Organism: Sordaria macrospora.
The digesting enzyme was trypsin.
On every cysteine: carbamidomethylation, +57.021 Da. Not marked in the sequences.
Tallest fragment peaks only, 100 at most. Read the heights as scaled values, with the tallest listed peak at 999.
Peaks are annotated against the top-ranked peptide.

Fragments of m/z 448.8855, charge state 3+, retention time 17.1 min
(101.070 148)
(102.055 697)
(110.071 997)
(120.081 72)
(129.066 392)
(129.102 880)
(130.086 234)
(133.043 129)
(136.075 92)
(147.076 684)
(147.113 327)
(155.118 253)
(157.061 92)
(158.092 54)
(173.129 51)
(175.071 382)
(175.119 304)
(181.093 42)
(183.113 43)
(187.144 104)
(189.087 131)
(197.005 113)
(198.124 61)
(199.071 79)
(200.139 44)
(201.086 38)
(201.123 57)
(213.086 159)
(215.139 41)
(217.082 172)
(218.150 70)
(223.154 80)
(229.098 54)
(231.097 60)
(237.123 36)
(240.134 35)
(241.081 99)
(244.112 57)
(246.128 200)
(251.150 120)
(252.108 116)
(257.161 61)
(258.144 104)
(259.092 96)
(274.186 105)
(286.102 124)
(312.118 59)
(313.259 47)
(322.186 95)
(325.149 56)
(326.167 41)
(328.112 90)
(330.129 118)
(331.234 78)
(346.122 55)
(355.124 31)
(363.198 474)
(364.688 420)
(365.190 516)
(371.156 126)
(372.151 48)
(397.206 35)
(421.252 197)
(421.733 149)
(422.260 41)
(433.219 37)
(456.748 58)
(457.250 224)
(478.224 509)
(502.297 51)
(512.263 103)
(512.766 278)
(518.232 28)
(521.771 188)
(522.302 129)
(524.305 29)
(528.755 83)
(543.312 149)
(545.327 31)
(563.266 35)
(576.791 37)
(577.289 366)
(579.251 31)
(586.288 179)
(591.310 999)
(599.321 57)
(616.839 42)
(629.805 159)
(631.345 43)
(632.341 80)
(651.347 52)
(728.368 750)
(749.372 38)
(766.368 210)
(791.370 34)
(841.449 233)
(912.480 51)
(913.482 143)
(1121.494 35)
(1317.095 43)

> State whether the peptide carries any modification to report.
No, none.

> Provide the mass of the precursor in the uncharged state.
The calculation (m/z − 1.00728) × 3 returns 1343.635 Da.

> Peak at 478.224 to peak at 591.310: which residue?
Here the gap is 113.086, a match for leucine or isoleucine (L/I) with its residue mass of 113.084.

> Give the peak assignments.
mz,ion
175.119,y1
363.198,y3
478.224,y4
591.310,y5
728.368,y6
364.688,y6 2+
841.449,y7
456.748,y8 2+
175.071,b2
158.092,y1-NH3
512.263,y9-H2O 2+
576.791,y10-H2O 2+
157.061,b2-H2O
286.102,b3-H2O
147.076,a2
189.087,internal ST
199.071,internal SE-H2O
201.086,internal EA
217.082,internal SE
223.154,internal LH-CO
231.097,internal EE-CO
241.081,internal EE-H2O
251.150,internal LH
259.092,internal EE
312.118,internal EEA-H2O
322.186,internal ALH
328.112,internal SEE-H2O
330.129,internal EEA
346.122,internal SEE
102.055,Imm-E
110.071,Imm-H

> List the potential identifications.
1) SSEEALHLDSTR, firm

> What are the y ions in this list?
y1, y3, y4, y5, y6, y7 and y8.